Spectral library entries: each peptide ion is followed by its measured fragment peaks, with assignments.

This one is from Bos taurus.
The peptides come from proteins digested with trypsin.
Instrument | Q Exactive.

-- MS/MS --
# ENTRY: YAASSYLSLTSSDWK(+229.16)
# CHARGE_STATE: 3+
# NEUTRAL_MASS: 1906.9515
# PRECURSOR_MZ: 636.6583
102.056=0.04
110.072=0.28
119.050=0.05
120.081=0.15
132.081=0.06
136.076=1.00 <imm Y>
143.082=0.04 <AA internal>
157.061=0.06 <SS-H2O internal>
159.092=0.33 <imm W>
161.092=0.06 <TS-CO internal>
171.077=0.04 <TS-H2O internal>
173.129=0.10 <LS-CO internal>
175.072=0.04 <SS internal>
175.119=0.04
189.088=0.05 <TS internal>
201.124=0.07 <LS internal>
207.113=0.31 <a2>
223.108=0.05 <SY-CO internal>
228.098=0.03
230.171=0.48 <whole tag>
235.108=0.26 <b2>
248.181=0.29
251.103=0.05 <SY internal>
273.168=0.09 <y2-NH3²⁺>
274.119=0.04
284.161=0.04
302.151=0.04
306.146=0.04 <b3>
320.125=0.07
341.146=0.04
346.178=0.04
376.276=0.62 <y1>
391.160=0.03
462.198=0.04 <b5-H2O>
536.308=0.03
562.356=0.46 <y2>
677.383=0.16 <y3>
764.415=0.14 <y4>
851.448=0.12 <y5>
952.497=0.08 <y6>
Assignment confidence: 0.99

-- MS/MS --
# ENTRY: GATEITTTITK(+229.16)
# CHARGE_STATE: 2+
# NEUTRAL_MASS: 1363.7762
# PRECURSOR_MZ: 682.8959
101.072=0.07 <a2>
102.056=0.13 <imm E>
110.072=0.10
133.043=0.09
136.076=0.37
141.102=0.08
157.134=0.09
175.120=0.17
185.092=0.13 <TT-H2O internal>
187.144=0.10 <IT-CO internal>
188.160=0.07
197.129=0.07 <IT-H2O internal>
203.104=0.08 <TT internal>
212.103=0.32 <b3-H2O>
213.087=0.16 <TE-H2O internal>
215.139=0.16 <IT internal>
230.114=0.17 <b3>
230.171=1.00 <whole tag>
231.098=0.18 <TE internal>
248.181=0.15
265.119=0.08
313.151=0.12
315.259=0.07
341.146=0.30 <b4-H2O>
343.255=0.10
359.158=0.12 <b4>
376.276=0.41 <y1>
378.181=0.07
429.305=0.09
473.330=0.25
477.324=0.59 <y2>
487.309=0.07
558.343=0.10
590.409=0.25 <y3>
691.457=0.27 <y4>
743.464=0.12
792.504=0.24 <y5>
893.552=0.40 <y6>
1006.642=0.08 <y7>
1204.727=0.09
Assignment confidence: 0.99